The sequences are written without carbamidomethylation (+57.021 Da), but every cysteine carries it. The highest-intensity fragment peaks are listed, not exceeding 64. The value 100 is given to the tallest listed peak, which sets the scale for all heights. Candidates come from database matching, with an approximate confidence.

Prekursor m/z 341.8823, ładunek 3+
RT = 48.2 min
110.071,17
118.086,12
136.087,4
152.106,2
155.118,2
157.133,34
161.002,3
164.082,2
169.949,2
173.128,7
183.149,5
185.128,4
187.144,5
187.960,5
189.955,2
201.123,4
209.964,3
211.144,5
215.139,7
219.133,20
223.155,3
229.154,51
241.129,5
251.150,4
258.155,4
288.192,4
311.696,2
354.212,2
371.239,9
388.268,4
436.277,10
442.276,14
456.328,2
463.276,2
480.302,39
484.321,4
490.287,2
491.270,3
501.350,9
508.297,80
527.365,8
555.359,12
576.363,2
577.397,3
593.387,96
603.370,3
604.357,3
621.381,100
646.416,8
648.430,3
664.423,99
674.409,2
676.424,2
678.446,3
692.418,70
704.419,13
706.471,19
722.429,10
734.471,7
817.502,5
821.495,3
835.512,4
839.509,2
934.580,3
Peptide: TRLHLLASL [very likely, 90%]
Chemical formula: C46H82N14O12 | Calculated monoisotopic mass: 1022.6237 Da | Share of listed intensity explained: 47% | Cleavages seen: 6 of 8 | Observed mass: 1022.625 Da | Order taken from the database: T1-R2, S8-L9
Interpreted peaks: y2 +SL 219.133, b2 +TR 258.155, b3 +L 371.239, b4 +H 508.297, b5 +L 621.381, b6 +L 734.471, y2-H2O 201.123, b2-NH3 241.129, b3-NH3 354.212, b4-H2O 490.287, b4-NH3 491.270, b5-H2O 603.370, b5-NH3 604.357, a4 480.302, a5 593.387, a6 706.471, imm. H 110.071

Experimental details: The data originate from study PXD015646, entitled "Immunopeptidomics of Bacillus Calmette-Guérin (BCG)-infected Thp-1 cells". Experimental condition: organism: Homo sapiens infected with Mycobacterium bovis BCG; strain: THP-1; material: macrophage-like cells (PMA-differentiated); treatment: infection with BCG-GFP; extract: HLA class I-bound peptides (W6/32 immunoprecipitation); fraction: pooled even HPLC fractions. No protease step here; the peptides were measured undigested. The data come from Orbitrap Fusion Lumos.